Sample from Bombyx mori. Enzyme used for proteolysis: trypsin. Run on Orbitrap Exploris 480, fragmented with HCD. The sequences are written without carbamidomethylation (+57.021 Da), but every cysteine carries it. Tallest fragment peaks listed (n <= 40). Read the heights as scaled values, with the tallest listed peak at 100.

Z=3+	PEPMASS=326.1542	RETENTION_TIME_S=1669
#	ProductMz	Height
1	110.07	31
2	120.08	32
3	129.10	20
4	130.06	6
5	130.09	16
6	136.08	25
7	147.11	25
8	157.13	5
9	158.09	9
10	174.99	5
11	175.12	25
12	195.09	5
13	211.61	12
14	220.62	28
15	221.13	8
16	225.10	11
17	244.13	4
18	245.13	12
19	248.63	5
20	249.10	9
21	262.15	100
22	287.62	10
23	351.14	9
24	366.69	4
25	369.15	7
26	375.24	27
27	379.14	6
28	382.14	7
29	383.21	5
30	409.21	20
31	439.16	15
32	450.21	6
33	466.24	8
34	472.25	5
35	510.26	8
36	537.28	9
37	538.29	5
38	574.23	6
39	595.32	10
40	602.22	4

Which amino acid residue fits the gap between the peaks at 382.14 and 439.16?
The distance between the peaks is 57.02, which fits the residue mass of glycine (G), 57.02.

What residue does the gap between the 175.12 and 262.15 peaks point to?
For a gap of 87.03, the match is serine (S), with residue mass 87.03.

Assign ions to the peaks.
175.12 → y1 +R
262.15 → y2 +S
375.24 → y3 +I
595.32 → y5 +GY
366.69 → y6 2+ +H
382.14 → b3 +DEH
439.16 → b4 +G
602.22 → b5 +Y
158.09 → y1-NH3
245.13 → y2-NH3
574.23 → a5
195.09 → internal HG
110.07 → imm(H)
136.08 → imm(Y)

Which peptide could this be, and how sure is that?
DEHGYISR [99%]

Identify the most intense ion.
At m/z 262.15: y2, corresponding to the last 2 residues (SR), charge 1+.

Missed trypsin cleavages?
None present.

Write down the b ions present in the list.
b3, b4 and b5.

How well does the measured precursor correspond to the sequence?
m/z calculated: 326.1543. Resulting error: -0.2 ppm.